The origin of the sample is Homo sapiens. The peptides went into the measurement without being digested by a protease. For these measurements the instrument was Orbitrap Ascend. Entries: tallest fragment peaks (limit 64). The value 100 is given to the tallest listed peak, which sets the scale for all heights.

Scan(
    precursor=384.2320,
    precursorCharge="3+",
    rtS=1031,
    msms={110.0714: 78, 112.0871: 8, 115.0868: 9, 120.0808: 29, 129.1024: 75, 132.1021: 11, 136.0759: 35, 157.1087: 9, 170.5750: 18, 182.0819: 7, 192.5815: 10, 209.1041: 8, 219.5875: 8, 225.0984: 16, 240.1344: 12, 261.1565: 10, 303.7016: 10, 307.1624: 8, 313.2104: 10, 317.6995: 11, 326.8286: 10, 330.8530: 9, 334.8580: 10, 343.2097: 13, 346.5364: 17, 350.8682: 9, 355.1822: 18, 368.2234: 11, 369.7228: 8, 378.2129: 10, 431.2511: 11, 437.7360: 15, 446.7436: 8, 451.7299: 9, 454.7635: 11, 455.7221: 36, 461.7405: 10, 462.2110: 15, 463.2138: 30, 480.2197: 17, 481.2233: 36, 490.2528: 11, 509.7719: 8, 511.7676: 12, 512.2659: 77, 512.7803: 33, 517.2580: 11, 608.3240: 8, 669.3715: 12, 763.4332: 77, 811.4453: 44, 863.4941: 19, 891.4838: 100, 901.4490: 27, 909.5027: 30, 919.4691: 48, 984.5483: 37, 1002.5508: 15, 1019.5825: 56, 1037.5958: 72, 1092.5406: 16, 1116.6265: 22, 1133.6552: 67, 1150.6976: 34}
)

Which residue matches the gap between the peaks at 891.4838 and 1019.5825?
Difference 128.0987, in line with lysine (K) (residue mass 128.0950).

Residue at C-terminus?
It is leucine or isoleucine (L/I).

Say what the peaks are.
y1 +I = 132.1021, b2 +RR = 313.2104, b2(2+) = 157.1087, b4(2+) +AH = 261.1565, b5(2+) +L = 317.6995, b6 +E = 763.4332, b7 +Q = 891.4838, b8 +K = 1019.5825, b7-NH3(2+) = 437.7360, a7 = 863.4941, H immonium = 110.0714, R-NH3 immonium = 112.0871

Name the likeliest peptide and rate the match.
RRAHLEQKI - 98%